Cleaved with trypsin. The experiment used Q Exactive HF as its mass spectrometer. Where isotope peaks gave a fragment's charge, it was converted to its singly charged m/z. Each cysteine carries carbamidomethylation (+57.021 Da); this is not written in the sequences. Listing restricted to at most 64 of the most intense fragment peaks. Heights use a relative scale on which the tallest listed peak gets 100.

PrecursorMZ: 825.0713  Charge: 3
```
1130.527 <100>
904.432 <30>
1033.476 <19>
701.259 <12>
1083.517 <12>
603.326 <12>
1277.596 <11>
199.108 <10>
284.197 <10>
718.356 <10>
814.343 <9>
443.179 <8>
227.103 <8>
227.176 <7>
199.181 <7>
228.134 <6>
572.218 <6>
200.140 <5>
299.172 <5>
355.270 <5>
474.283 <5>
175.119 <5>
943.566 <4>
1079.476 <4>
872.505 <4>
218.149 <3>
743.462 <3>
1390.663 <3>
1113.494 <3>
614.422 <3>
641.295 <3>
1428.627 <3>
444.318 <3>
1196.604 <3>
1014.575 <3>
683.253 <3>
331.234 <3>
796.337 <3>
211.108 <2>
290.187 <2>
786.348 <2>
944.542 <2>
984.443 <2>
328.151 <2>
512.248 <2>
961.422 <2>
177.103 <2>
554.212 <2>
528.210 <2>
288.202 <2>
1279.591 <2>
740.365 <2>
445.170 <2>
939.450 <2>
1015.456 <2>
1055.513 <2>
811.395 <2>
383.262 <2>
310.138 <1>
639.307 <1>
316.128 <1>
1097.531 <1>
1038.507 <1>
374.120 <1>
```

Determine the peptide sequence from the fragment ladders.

Precursor (3+) at m/z 825.0713: neutral mass 2472.192 Da.

y ladder, read from the C-terminal end, beginning with water plus a proton (19.018):
y1 175.119: +156.101 = R
y2 288.202: +113.083 = L/I
y3 474.283: +186.081 = W
y4 603.326: +129.043 = E
y5 718.356: +115.030 = D
y6 904.432: +186.076 = W
y7 1033.476: +129.044 = E
y8 1130.527: +97.051 = P
y9 1277.596: +147.069 = F
Whole peptide (MH+) minus the last y ion: 1195.60 = residues left unassigned

Reading the b ions from the N-terminus, with a proton (1.007) as the start:
b2 227.176: +226.169 = perhaps L/I + L/I
b3 284.197: +57.021 = G
b4 383.262: +99.065 = V
b(n) 1083.517: +700.255 = residues left unassigned
b(n) 1196.604: +113.087 = L/I

Combined: {226.169}GV{700.255}LFPEWDEWLR. These steps give only the mass of each gap. Any L could be I.

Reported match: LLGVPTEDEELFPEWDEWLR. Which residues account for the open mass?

226.169: LL, 226.168 by calculation
700.255: PTEDEE, 700.255 by calculation
Whole peptide: calculated 2472.185 Da, measured 2472.192.

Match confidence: 99%
Peak identities:
m/z 1130.527: y8
m/z 904.432: y6
m/z 1033.476: y7
m/z 701.259: internal PTEDEE
m/z 1083.517: b10
m/z 603.326: y4
m/z 1277.596: y9
m/z 199.108: internal PT
m/z 284.197: b3
m/z 718.356: y5
m/z 443.179: internal PTED
m/z 227.103: internal PE
m/z 227.176: b2
m/z 199.181: a2
m/z 572.218: internal PTEDE
m/z 355.270: a4
m/z 474.283: y3
m/z 175.119: y1
m/z 1113.494: y8-NH3
m/z 1196.604: b11
m/z 328.151: internal PTE
m/z 528.210: internal PEWD
m/z 288.202: y2
m/z 1015.456: y7-H2O
m/z 383.262: b4
m/z 310.138: internal PTE-H2O
m/z 639.307: y9^2+
m/z 316.128: internal EW
m/z 374.120: internal EDE